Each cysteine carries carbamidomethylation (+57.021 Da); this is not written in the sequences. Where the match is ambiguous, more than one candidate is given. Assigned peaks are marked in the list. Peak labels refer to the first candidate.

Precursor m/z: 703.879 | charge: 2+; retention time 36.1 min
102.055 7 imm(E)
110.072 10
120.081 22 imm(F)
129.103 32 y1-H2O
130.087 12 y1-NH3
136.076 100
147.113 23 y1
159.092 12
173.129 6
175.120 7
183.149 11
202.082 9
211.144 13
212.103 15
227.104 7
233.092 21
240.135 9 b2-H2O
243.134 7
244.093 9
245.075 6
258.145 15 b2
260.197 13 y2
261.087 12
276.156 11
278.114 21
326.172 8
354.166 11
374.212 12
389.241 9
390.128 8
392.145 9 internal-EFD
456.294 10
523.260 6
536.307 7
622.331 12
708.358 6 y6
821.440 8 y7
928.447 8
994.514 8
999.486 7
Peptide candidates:
1. KENTLLGEFDLK (confidence 0.90)
Modifications: none; Elemental formula: C63H103N15O21; Monoisotopic mass: 1405.7453 Da; Matched intensity: 29%; Neutral mass: 1405.743 Da; Residues the ladder does not order: K1-E2, N3-L5, G7-D10

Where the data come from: Material from Saccharomyces cerevisiae was analysed. Sample details: material: affinity-purified protein complexes from cell lysate; medium: YPD rich medium; time: grown to OD600 1.0; extract: anti-FLAG or IgG bead affinity purification, on-bead trypsin digest. Proteins were subjected to digestion with trypsin. How were the spectra acquired? On Q Exactive HF, using HCD.